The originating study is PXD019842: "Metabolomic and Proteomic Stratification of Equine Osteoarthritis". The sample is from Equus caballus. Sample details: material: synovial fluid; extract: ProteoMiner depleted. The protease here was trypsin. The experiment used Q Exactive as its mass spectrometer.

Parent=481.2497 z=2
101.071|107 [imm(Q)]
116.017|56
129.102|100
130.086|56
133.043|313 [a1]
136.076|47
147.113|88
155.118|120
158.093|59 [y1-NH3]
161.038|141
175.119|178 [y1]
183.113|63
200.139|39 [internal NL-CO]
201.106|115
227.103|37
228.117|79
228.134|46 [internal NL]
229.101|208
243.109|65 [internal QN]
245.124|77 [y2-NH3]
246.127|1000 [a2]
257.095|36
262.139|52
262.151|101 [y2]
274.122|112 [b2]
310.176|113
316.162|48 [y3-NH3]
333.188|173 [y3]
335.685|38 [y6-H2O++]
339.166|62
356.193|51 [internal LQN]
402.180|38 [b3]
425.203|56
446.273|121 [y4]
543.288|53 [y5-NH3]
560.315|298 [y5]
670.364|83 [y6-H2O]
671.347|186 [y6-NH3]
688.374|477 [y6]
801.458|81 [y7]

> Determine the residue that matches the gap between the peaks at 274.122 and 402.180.
The peaks are 128.058 apart, matching glutamine (Q) with residue mass 128.059.

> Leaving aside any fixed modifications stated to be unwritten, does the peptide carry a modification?
Yes. Reportable: carbamidomethylation on C1.

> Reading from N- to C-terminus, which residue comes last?
R = arginine.

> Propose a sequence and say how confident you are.
  C(+57.02)LQNLASR (firm)